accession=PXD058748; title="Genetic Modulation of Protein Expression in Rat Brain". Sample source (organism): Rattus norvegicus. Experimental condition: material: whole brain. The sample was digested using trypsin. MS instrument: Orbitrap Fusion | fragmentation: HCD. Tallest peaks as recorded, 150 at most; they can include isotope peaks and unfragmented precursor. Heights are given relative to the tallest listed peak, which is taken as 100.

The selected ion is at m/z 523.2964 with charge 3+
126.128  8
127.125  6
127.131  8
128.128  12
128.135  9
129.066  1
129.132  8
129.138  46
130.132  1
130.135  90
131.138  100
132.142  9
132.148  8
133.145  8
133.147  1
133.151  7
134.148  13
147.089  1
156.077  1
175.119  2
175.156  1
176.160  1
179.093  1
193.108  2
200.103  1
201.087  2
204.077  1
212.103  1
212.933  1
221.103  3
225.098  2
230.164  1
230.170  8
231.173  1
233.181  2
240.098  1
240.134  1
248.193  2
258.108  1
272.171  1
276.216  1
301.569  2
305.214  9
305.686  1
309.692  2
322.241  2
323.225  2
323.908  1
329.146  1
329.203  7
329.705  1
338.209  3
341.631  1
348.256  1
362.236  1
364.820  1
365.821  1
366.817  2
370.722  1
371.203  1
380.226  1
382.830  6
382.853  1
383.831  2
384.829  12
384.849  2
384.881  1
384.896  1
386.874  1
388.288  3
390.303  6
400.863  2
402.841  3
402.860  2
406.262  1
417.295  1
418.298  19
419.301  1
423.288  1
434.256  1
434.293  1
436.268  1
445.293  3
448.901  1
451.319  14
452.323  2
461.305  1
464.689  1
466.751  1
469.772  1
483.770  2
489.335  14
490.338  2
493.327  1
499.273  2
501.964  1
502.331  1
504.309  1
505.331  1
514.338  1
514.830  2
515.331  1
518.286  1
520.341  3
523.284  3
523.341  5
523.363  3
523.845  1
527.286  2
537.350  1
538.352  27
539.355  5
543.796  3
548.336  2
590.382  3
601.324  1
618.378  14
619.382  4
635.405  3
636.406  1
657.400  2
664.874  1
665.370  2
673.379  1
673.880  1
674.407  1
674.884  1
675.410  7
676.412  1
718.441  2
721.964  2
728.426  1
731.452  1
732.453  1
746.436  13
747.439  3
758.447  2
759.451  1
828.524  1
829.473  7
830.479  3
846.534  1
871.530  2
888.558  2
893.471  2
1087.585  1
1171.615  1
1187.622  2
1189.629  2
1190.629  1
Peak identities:
131.138,reporter ion
130.135,reporter ion
129.138,reporter ion
538.352,y2
418.298,b1
618.378,b3
489.335,b2
451.319,y1
746.436,b4
134.148,reporter ion
128.128,reporter ion
305.214,intact tag
132.142,reporter ion
128.135,reporter ion
129.132,reporter ion
126.128,reporter ion
127.131,reporter ion
132.148,reporter ion
133.145,reporter ion
329.203,y3-H2O²⁺
829.473,b5-CH4SO
133.151,reporter ion
675.410,y3
390.303,a1
127.125,reporter ion
539.355,y2+i
619.382,b3+i
747.439,b4+i
830.479,b5-CH4SO+i
520.341,y2-H2O
590.382,a3
338.209,y3²⁺
225.098,int HS
758.447,y4-CH4SO
657.400,y3-H2O
201.087,int AE
718.441,a4
452.323,y1+i
490.338,b2+i
893.471,b5
419.301,b1+i
240.098,int EQ-H2O
133.147,reporter ion
676.412,y3+i
258.108,int EQ
501.964,precursor-CH4SO³⁺
329.705,y3-H2O²⁺+i
466.751,y5-H2O²⁺
759.451,y4-CH4SO+i
728.426,b4-H2O
434.293,y1-NH3
329.146,int AEQ
130.132,reporter ion
Leading candidate: (tmtpro)-IAEQM(ox)HSK(tmtpro)
Probability correct: 0.99
Chemical formula: C55[13C]14H116N14[15N]4O20S
Monoisotopic mass: 1566.8685 Da
Precursor error: -0.7 ppm
Intensity explained: 76%
Backbone bonds with an ion: 7 of 7
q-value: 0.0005
Taxon: Rattus norvegicus
Precursor neutral mass: 1566.867 Da